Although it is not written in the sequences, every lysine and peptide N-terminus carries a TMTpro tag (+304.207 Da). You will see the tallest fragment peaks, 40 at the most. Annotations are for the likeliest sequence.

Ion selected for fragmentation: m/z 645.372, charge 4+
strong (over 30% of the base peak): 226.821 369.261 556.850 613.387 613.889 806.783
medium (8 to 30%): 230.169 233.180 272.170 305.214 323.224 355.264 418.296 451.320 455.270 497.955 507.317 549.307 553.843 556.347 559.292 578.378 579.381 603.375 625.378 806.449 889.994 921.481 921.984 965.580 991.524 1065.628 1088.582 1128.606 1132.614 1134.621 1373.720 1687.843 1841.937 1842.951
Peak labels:
272.17  y2
965.58  y6
1373.72  y9
921.48  y14(2+)
369.26  b1(2+)
553.84  b5(2+)
603.38  b6(2+)
305.21  intact tag
921.98  y14(2+) iso1
Rank 1: KPTNGVYNMGFGKPR
Confidence: very likely, 90%
Runners-up: -
Modifications: only the fixed ones
Species: Bdellovibrio bacteriovorus
Observed mass: 2577.459 Da
Residues the ladder does not order: P2-G5, Y7-M9, G10-K13, P14-R15

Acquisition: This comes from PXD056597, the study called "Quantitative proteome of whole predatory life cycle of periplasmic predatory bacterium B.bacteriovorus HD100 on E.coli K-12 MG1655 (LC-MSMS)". The sample derives from Bdellovibrio bacteriovorus HD100. The sample: strain: HD100 and K-12 MG1655; material: cell pellet; genotype: wild type; medium: Ca/HEPES buffer. Protease for the digest: trypsin. Mass spectrometer used: Orbitrap Fusion Lumos.